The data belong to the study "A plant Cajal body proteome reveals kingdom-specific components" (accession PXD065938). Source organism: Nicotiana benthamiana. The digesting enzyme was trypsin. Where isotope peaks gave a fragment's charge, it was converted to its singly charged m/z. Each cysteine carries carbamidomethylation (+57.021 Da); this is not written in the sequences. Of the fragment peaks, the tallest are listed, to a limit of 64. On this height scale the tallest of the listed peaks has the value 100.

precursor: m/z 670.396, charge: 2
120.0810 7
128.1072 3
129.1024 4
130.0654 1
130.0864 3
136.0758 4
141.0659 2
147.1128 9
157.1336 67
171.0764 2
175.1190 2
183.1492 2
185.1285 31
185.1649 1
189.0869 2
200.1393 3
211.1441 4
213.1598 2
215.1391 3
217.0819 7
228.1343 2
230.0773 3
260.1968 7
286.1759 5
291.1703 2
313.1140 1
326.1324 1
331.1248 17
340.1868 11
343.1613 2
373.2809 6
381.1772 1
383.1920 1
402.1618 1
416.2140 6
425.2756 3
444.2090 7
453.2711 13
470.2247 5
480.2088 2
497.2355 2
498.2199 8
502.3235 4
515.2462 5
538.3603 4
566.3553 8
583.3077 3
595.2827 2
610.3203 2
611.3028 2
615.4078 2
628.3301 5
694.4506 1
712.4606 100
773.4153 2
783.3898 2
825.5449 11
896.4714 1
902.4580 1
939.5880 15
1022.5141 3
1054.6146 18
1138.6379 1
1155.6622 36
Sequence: AITDNIPLEILK - 99%
Modifications: none
Fragment annotation: {"147.1128": "y1", "260.1968": "y2", "373.2809": "y3", "502.3235": "y4", "615.4078": "y5", "712.4606": "y6", "825.5449": "y7", "939.5880": "y8", "1054.6146": "y9", "1155.6622": "y10", "185.1285": "b2", "286.1759": "b3", "515.2462": "b5", "628.3301": "b6", "129.1024": "y1-H2O", "130.0864": "y1-NH3", "694.4506": "y6-H2O", "1138.6379": "y10-NH3", "383.1920": "b4-H2O", "497.2355": "b5-H2O", "498.2199": "b5-NH3", "610.3203": "b6-H2O", "611.3028": "b6-NH3", "157.1336": "a2", "183.1492": "int IP-CO", "189.0869": "int TD-CO", "200.1393": "int NI-CO", "211.1441": "int IP", "215.1391": "int IT", "217.0819": "int TD", "228.1343": "int NI", "230.0773": "int DN", "313.1140": "int TDN-H2O", "331.1248": "int TDN", "340.1868": "int PLE", "343.1613": "int DNI", "444.2090": "int ITDN", "453.2711": "int IPLE", "566.3553": "int PLEIL"}